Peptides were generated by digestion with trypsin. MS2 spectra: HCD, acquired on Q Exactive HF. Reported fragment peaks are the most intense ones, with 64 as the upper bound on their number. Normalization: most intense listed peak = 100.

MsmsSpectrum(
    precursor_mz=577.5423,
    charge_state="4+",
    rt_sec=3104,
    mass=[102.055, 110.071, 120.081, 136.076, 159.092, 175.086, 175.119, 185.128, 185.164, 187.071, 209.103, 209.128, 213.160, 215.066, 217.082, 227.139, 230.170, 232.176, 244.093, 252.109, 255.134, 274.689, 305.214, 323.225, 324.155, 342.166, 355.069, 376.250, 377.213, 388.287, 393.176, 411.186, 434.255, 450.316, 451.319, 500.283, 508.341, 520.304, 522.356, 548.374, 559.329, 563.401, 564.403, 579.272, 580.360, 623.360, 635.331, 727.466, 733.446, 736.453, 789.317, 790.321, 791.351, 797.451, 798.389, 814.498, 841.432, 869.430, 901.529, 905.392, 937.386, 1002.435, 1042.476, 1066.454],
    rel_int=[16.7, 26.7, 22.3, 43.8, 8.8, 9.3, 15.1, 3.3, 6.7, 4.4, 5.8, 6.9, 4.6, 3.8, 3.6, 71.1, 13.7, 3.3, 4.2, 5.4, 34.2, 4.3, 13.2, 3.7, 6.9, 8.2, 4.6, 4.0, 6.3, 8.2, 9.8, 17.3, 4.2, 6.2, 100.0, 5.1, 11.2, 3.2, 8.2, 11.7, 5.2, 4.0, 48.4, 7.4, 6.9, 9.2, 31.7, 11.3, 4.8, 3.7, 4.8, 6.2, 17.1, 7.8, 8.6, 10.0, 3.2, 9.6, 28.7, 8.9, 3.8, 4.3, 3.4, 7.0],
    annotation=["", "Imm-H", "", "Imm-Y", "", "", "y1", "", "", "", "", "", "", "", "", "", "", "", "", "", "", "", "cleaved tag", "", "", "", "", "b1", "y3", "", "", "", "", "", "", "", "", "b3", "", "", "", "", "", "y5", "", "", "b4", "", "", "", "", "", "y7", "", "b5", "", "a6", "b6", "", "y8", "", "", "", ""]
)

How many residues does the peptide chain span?
Residues: 19.

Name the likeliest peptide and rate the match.
[TMTpro]-ASGDYAIVIAHNPDSDTTR - very high, 99%